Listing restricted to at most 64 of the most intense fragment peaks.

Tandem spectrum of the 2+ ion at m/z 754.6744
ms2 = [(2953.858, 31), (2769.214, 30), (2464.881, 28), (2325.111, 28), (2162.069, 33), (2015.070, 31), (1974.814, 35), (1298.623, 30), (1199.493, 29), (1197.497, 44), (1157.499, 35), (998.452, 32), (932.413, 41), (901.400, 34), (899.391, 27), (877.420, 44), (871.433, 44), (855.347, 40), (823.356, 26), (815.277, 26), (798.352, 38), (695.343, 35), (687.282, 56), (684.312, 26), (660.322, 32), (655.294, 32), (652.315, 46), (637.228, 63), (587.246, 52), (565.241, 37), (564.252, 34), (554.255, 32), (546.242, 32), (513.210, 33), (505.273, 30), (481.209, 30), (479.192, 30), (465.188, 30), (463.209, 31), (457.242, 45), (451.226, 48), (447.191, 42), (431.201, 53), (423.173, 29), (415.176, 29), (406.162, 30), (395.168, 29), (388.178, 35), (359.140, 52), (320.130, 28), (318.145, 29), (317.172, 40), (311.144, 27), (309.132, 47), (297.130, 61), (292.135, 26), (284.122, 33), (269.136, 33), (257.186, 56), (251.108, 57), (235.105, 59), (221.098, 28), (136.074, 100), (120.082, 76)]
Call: not identified
Measured neutral mass: 1507.334 Da

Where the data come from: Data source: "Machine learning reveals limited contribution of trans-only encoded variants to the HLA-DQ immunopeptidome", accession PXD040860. Derived from Homo sapiens. Recorded for this sample: run type: fraction series; strain: IHW09023; material: HLA-homozygous B lymphoblastoid cells; medium: RPMI with 15% fetal bovine serum and sodium pyruvate; extract: HLA-DQ-bound peptides (SPVL3 antibody affinity eluate); fraction: RP-HPLC fraction 27. The experiment did not involve protease digestion of the sample. Acquisition instrument: TripleTOF 5600.